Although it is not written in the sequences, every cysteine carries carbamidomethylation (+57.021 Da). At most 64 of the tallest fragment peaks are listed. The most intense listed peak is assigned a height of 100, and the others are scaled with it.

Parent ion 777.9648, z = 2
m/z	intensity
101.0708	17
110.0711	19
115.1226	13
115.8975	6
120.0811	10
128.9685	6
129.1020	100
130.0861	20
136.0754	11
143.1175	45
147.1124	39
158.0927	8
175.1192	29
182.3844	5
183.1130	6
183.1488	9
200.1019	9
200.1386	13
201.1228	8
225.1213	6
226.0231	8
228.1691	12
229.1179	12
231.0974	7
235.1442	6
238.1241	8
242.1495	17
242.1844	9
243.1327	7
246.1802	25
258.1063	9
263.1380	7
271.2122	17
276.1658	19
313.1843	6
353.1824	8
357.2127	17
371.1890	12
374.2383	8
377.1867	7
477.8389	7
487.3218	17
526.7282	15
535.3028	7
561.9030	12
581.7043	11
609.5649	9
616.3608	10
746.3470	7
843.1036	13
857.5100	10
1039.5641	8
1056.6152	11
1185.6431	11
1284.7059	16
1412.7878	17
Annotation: y1 at 147.1124; y2 at 246.1802; y3 at 374.2383; y4 at 487.3218; y5 at 616.3608; y7 at 857.5100; b2 at 242.1844; y1-18 at 129.1020; y1-17 at 130.0861; y2-18 at 228.1691; y3-17 at 357.2127; imm Q at 101.0708
Candidate sequences:
1) KILTQNIQEIQVK (99%)
Modifications: none; Molecular formula: C69H123N19O21; Mass error: +0.6 ppm; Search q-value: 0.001; Source protein: LINE-1 retrotransposable element ORF1 protein (C6EQK4); Residues the ladder does not order: K1-I2, L3-N6, I7-Q8

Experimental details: The origin of the sample is Mus musculus. Cleaved with trypsin. Mass spectrometer Q Exactive HF, fragmentation HCD.